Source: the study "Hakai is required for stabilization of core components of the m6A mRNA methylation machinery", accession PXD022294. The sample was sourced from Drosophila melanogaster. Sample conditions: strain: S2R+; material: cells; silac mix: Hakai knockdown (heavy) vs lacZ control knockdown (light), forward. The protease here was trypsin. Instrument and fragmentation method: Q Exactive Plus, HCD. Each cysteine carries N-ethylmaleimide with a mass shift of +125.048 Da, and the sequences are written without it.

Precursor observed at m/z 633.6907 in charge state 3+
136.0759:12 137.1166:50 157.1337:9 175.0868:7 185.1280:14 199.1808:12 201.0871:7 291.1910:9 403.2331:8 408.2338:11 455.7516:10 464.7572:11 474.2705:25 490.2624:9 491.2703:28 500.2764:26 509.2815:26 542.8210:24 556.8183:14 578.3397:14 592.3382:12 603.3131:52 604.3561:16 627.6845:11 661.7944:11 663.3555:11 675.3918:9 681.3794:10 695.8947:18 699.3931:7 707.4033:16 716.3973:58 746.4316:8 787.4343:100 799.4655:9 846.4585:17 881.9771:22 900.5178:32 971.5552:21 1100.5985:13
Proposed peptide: K(+8.01)AAETPGK(+8.01)EAIAIEAFAR(+10.01), probability 0.99
Mods: a heavy SILAC label on K1, a heavy SILAC label on K8 and a heavy SILAC label on R18; Formula: C65[13C]18H137N15[15N]8O26; Calculated monoisotopic mass: 1898.0472 Da; Error: +1.6 ppm; Share of listed intensity explained: 75%; Bonds covered: 14 of 17; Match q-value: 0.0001; Protein match: T-complex protein 1 subunit beta (CCT2, Q9W392); Location: 424-441; Organism: Drosophila melanogaster; Precursor neutral mass: 1898.050 Da
Identified fragments:
- 185.1280: y(1)
- 201.0871: int AE
- 291.1910: int PGK(+8.01)
- 403.2331: y(3)
- 408.2338: b(4)
- 455.7516: b(9)-H2O²⁺
- 464.7572: b(9)²⁺
- 474.2705: y(4)
- 491.2703: b(5)-H2O
- 500.2764: b(10)²⁺
- 509.2815: b(5)
- 556.8183: b(11)²⁺
- 592.3382: b(12)²⁺
- 603.3131: y(5)
- 604.3561: int PGK(+8.01)EAI
- 627.6845: p-H2O³⁺
- 663.3555: b(7)
- 695.8947: y(13)²⁺
- 716.3973: y(6)
- 787.4343: y(7)
- 799.4655: b(8)
- 846.4585: y(16)²⁺
- 881.9771: y(17)²⁺
- 900.5178: y(8)
- 971.5552: y(9)
- 1100.5985: y(10)